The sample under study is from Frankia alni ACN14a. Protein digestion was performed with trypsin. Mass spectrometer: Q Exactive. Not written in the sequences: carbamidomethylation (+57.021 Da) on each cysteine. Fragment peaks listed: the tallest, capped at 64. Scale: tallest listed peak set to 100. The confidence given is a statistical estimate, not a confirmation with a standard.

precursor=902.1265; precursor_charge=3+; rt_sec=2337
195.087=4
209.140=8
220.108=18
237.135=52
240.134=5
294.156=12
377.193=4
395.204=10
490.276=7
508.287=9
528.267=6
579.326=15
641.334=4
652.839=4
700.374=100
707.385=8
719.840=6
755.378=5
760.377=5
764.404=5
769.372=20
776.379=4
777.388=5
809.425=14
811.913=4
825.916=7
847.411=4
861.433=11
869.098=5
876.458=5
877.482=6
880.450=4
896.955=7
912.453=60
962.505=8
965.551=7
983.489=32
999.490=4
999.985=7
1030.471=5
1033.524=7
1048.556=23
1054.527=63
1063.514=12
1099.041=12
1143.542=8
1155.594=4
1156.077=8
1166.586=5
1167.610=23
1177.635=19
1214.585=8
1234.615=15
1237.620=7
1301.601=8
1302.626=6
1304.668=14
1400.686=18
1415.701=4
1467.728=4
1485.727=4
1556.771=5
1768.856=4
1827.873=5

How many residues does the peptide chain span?
Peptide length = 29 residues.

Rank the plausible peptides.
VHGTLAGAGISSDAYHIAAPDPTGAGAAR [probable]

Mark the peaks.
195.09 int(HG), 209.14 a2, 237.14 b2, 240.13 int(AAP), 294.16 b3, 377.19 b4-H2O, 395.20 b4, 490.28 b5-H2O, 508.29 b5, 579.33 b6, 652.84 y14^2, 700.37 y8, 707.39 b8, 760.38 b16-H2O^2, 764.40 b9, 769.37 b16^2, 825.92 b17^2, 861.43 b18^2, 869.10 y28^3, 877.48 b10, 896.96 b19^2, 912.45 y10, 983.49 y11, 999.49 y21^2, 999.99 y21^2 13C, 1054.53 y12, 1063.51 y23^2, 1099.04 y24^2, 1166.59 b13, 1167.61 y13, 1234.62 y27^2, 1237.62 b14, 1304.67 y14, 1400.69 b15, 1467.73 y15, 1827.87 y19